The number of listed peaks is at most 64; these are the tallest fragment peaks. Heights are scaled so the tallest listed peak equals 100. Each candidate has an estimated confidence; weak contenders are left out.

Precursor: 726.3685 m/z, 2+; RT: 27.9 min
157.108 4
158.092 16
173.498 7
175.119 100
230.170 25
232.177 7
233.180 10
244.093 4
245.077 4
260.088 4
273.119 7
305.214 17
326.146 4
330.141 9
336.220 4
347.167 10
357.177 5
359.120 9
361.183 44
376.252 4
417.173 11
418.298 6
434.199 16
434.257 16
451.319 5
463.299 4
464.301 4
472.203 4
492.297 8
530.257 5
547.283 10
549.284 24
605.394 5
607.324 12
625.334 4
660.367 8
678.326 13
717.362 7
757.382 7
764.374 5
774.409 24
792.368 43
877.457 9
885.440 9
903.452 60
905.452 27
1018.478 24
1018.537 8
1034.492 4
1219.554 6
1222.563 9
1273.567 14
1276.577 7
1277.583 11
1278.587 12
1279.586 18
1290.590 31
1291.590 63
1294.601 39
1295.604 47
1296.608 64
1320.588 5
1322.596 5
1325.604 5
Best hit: (tmtpro)-EDENILSGDR
Estimated probability: 0.99
Runners-up: none close
Mods: a TMTpro tag on the N-terminus | Molecular formula: C53[13C]7H99N15[15N]2O24 | Monoisotopic mass: 1450.7224 Da | Precursor mass error: +0.0 ppm | Matched intensity: 51% | Cleavages seen: 8 of 9 | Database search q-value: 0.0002 | Order not fixed by the main ion series: G8-D9
Interpreted peaks: 157.108 y1-H2O; 158.092 y1-NH3; 175.119 y1; 244.093 int EN; 245.077 int DE; 260.088 int SGD; 273.119 y2-NH3; 305.214 tag ion; 330.141 y3-NH3; 347.167 y3; 357.177 int ENI; 359.120 int DEN; 417.173 y4-NH3; 434.199 y4; 434.257 b1; 472.203 int DENI; 530.257 y5-NH3; 547.283 y5; 549.284 b2; 660.367 y6; 678.326 b3; 717.362 parent-H2O 2+; 757.382 y7-NH3; 764.374 a4; 774.409 y7; 792.368 b4; 877.457 a5; 885.440 y8-H2O; 903.452 y8; 905.452 b5; 1018.478 y9; 1018.537 b6

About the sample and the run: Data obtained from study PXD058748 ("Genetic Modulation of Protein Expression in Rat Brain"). The biological source of the sample is Rattus norvegicus. Recorded for this sample: material: whole brain. The sample was digested using trypsin. Spectra were acquired by HCD fragmentation; the instrument was Orbitrap Fusion.